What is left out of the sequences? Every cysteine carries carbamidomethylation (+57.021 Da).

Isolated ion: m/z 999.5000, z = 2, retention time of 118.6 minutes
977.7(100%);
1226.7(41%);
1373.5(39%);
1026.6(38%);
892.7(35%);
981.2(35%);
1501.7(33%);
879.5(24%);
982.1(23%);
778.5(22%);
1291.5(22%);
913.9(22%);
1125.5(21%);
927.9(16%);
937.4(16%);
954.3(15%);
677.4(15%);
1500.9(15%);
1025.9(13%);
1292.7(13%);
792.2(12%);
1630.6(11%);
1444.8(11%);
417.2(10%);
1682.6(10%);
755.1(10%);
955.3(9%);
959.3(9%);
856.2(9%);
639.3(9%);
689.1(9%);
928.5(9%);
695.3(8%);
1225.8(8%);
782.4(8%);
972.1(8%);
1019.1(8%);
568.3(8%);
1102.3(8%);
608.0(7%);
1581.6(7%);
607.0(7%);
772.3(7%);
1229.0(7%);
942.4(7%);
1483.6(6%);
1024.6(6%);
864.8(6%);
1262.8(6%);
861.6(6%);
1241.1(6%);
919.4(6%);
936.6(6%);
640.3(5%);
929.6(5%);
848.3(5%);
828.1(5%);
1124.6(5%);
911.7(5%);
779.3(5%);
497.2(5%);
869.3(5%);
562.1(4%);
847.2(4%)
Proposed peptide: NGPVEGAFTVFSDFLTYK(+6)
Est. probability: 0.99
Mods: a heavy SILAC label on K18
Chemical formula: C88[13C]6H134N20O28
Share of listed intensity explained: 40%
Backbone bonds with an ion: 14 of 17
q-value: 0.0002
Marked peaks: y3 (417.2), y5 (677.4), y6 (792.2), y7 (879.5), y8 (1026.6), y9 (1125.5), y10 (1226.7), y11 (1373.5), y12 (1444.8), y13 (1501.7), y14 (1630.6), y16++ (913.9), y17++ (942.4), b5 (497.2), b8 (772.3), b15 (1581.6), b16 (1682.6), y13-H2O (1483.6), b8-NH3 (755.1), b10-H2O (954.3), b10-H2O isotope (955.3)

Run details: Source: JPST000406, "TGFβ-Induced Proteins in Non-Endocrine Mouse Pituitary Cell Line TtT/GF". This one is from Mus musculus. Conditions of this sample: strain: TtT/GF; material: cultured cells; silac mix: vehicle (light) and TGFβ (heavy); fraction: fraction 3. Proteins were digested with trypsin. MS/MS acquired on LTQ Orbitrap. The fragment scans are low resolution (about ±0.5 m/z).